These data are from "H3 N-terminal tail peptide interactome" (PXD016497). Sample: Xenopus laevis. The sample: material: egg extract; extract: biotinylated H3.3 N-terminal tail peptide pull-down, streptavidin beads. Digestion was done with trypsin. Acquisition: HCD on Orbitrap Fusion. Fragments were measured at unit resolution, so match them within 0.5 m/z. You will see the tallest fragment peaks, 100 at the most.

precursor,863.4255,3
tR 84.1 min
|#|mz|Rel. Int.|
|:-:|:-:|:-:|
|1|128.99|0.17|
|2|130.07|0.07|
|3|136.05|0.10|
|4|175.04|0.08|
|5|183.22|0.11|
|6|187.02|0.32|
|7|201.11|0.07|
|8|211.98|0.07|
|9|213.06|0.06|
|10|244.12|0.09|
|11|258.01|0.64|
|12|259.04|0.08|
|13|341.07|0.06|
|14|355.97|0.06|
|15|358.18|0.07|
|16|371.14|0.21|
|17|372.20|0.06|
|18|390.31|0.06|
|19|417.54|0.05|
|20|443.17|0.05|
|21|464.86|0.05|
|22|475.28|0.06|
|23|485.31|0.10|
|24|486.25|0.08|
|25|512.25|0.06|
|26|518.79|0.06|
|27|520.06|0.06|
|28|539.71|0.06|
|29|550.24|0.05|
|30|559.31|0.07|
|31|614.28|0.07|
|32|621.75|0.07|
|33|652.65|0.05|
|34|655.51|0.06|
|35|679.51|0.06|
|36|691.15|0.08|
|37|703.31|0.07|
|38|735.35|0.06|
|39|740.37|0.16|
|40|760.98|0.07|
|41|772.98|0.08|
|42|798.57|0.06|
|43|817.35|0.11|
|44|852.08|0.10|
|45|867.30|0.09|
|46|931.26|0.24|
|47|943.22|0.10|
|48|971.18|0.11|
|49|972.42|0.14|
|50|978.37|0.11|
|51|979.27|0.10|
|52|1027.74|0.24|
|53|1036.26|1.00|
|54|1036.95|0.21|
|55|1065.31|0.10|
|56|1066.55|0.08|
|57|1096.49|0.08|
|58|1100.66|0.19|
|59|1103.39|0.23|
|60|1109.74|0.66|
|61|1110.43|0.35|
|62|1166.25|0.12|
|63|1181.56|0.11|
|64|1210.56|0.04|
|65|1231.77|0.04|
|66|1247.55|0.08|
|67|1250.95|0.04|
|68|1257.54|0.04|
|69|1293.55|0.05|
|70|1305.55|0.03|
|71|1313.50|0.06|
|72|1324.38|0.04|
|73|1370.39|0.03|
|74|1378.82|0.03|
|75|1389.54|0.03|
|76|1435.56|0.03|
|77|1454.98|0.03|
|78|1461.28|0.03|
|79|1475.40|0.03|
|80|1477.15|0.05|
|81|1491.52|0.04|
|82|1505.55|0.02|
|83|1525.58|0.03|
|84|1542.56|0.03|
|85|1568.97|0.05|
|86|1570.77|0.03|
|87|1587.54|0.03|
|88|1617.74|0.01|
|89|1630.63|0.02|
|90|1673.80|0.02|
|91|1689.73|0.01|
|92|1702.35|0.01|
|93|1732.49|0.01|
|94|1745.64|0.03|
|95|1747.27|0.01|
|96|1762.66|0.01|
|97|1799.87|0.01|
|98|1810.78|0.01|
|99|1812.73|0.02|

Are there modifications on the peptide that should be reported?
Nope.

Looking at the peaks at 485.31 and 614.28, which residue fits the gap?
The gap equals 128.97 and corresponds to glutamate (E), which has a residue mass of 129.04.

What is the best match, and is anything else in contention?
DAAIFPIQVEFTREVEEENHSK
Estimated probability: 99%

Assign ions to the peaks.
128.99 y1-H2O | 187.02 b2 | 258.01 b3 | 371.14 y3 or b4 | 485.31 y4 | 614.28 y5 | 679.51 y11 2+ | 691.15 y17 3+ | 740.37 y18 3+ | 817.35 y13 2+ | 867.30 y14 2+ | 931.26 y15 2+ | 1036.26 y17 2+ | 1100.66 b19-H2O 2+ or y18-H2O 2+ | 1109.74 y18 2+ or b19 2+ | 1166.25 y19 2+ | 1617.74 b14

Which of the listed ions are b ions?
b2, b3 and b14.